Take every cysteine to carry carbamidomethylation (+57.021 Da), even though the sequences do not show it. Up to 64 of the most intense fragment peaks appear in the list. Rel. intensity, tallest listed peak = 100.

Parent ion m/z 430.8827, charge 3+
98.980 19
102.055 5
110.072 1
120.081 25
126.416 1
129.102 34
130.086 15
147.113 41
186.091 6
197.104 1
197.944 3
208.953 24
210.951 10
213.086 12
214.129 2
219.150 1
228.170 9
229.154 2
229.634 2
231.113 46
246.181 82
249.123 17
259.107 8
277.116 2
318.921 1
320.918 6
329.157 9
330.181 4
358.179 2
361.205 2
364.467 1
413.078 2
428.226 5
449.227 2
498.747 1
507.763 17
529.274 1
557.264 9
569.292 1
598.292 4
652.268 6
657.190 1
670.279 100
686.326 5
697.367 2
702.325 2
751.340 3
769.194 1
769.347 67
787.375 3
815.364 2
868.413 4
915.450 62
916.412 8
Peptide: EFVGRDEPDVK, secure, 99%
Mods: none
Theoretical neutral mass: 1289.6252 Da
Error: +0.8 ppm
Explained intensity: 52%
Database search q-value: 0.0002
Source protein: Phosphoglucomutase (SMACR_04221, A0A8S8ZTC5)
Species: Sordaria macrospora
Neutral mass: 1289.626 Da
Assignments: 102.055 = a1 | 120.081 = imm F | 129.102 = y1-H2O | 130.086 = y1-NH3 | 147.113 = y1 | 213.086 = internal-PD | 214.129 = internal-GR | 228.170 = y2-H2O | 229.154 = y2-NH3 | 229.634 = y4 2+ | 246.181 = y2 | 249.123 = a2 | 259.107 = b2-H2O | 277.116 = b2 | 329.157 = internal-GRD | 358.179 = b3-H2O | 361.205 = y3 | 428.226 = internal-VGRD | 449.227 = y8-H2O 2+ | 507.763 = y9 2+ | 569.292 = y5-H2O | 686.326 = b6-H2O | 702.325 = y6 | 815.364 = b7-H2O | 915.450 = y8

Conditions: The sample was taken from Sordaria macrospora. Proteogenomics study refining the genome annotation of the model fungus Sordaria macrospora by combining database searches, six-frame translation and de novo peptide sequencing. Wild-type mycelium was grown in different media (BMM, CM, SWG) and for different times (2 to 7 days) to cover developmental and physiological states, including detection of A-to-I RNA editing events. Sample details: strain: R19027 (wild type); genotype: wild type; genome: PRJNA391581; material: mycelium; time: 7 days; medium: BMM liquid medium; method: trypsin digestion, pH 8. Protease: trypsin.